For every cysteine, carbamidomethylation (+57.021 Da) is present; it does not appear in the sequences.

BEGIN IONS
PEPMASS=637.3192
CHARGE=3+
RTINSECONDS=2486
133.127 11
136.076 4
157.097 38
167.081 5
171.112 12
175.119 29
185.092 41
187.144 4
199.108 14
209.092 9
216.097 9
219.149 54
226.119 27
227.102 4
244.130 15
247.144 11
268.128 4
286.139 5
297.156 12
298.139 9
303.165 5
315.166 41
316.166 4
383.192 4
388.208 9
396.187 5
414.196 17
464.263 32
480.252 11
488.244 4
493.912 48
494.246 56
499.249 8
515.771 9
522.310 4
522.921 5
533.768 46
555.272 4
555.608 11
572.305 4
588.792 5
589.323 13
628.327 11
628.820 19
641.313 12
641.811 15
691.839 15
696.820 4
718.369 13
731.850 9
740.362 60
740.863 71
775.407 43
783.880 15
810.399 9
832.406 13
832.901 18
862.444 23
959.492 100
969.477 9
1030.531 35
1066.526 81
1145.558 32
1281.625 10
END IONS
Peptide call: FVPSPTSQPGGHESLVDR
Match confidence: confident
Modifications: none; Theoretical neutral mass: 1908.9330 Da; Mass error: +1.5 ppm; Explained intensity: 41%; Cleavages seen: 9 of 17; Species: Homo sapiens; Neutral mass: 1908.936 Da
Annotation: y1 (175.119), a2 (219.149), b2 (247.144), internal-SPT-H2O (268.128), internal-SPT (286.139), internal-PSPT (383.192), internal-PTSQ (414.196), y15(3+) (522.921), y10(2+) (533.768), y16(3+) (555.272), y5-NH3 (572.305), y11-H2O(2+) (588.792), y12(2+) (641.313), y12(2+) isotope (641.811), y13(2+) (691.839), y6 (718.369), y14-NH3(2+) (731.850), y14(2+) (740.362), y14(2+) isotope (740.863), y15(2+) (783.880), y16(2+) (832.406), y16(2+) isotope (832.901), y9 (969.477), y10 (1066.526), y12 (1281.625)

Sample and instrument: Source organism: Homo sapiens. Experimental condition: strain: HCA2-hTert; material: primary fibroblasts; genotype: wild type; treatment: heavy SILAC labeling (13C6 Arg, 13C6 Lys); time: 4 days of labeling; medium: SILAC MEM with 15% dialyzed FBS; setting: confluent quiescent culture; fraction: 4. Note that fragmentation was by HCD.